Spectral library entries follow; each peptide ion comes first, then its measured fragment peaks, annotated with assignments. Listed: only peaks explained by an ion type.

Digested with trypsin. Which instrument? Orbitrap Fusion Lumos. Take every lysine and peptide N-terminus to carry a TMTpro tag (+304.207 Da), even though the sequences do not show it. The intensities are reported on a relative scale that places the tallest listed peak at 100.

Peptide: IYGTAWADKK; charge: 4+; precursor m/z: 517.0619
<peaks>
136.075 | 10 <Y immonium>
159.091 | 59 <W immonium>
230.129 | 5 <internal AW-CO>
258.124 | 5 <internal AW>
305.214 | 13 <whole tag>
390.303 | 14 <a1>
418.298 | 53 <b1>
442.315 | 26 <y2++>
451.320 | 26 <y1>
499.828 | 61 <y3++>
526.341 | 3 <y4-H2O++>
535.346 | 100 <y4++>
548.336 | 3 <internal DK>
581.361 | 23 <b2>
619.376 | 5 <y5-H2O++>
628.386 | 41 <y5++>
638.383 | 30 <b3>
663.904 | 7 <y6++>
711.434 | 7 <a4>
721.420 | 29 <b4-H2O>
739.430 | 35 <b4>
782.472 | 7 <a5>
792.457 | 12 <b5-H2O>
810.467 | 40 <b5>
</peaks>
How sure: very strong

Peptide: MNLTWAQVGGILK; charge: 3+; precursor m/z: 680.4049
<peaks>
159.091 | 66 <W immonium>
200.103 | 8 <internal AQ>
200.139 | 6 <internal NL-CO>
228.133 | 7 <internal NL>
258.123 | 8 <internal WA>
288.135 | 5 <internal TW>
305.214 | 12 <whole tag>
386.181 | 11 <internal WAQ>
436.255 | 13 <b1>
451.319 | 92 <y1>
550.297 | 27 <b2>
564.403 | 94 <y2>
635.386 | 9 <a3>
663.385 | 45 <b3>
677.485 | 10 <y3>
734.509 | 22 <y4>
746.418 | 56 <b4-H2O>
764.428 | 100 <b4>
791.529 | 63 <y5>
890.598 | 12 <y6>
922.511 | 9 <a5>
932.490 | 6 <b5-H2O>
950.508 | 19 <b5>
1018.659 | 3 <y7>
1021.544 | 26 <b6>
1149.606 | 12 <b7>
1362.709 | 2 <b10>
</peaks>
How sure: very strong

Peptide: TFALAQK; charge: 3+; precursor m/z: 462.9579
<peaks>
120.081 | 4 <F immonium>
200.103 | 3 <internal AQ>
226.164 | 2 <y1++>
281.679 | 8 <y2-NH3++>
290.191 | 2 <y2++>
305.214 | 8 <whole tag>
406.262 | 13 <b1>
451.319 | 50 <y1>
525.335 | 5 <a2>
535.319 | 5 <b2-H2O>
553.330 | 46 <b2>
561.368 | 4 <y2-H2O>
562.351 | 18 <y2-NH3>
579.377 | 18 <y2>
596.372 | 12 <a3>
606.356 | 2 <b3-H2O>
624.367 | 100 <b3>
633.388 | 3 <y3-NH3>
650.414 | 14 <y3>
709.455 | 5 <a4>
737.451 | 26 <b4>
808.489 | 4 <b5>
</peaks>
How sure: very strong

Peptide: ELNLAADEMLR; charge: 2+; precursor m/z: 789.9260
<peaks>
288.203 | 56 <y2>
305.214 | 44 <whole tag>
419.242 | 34 <y3>
434.256 | 45 <b1>
548.286 | 100 <y4>
661.384 | 45 <b3>
845.504 | 42 <b5>
1031.567 | 25 <b7>
1032.521 | 26 <y9>
1145.603 | 56 <y10>
1160.604 | 26 <b8>
</peaks>
How sure: very strong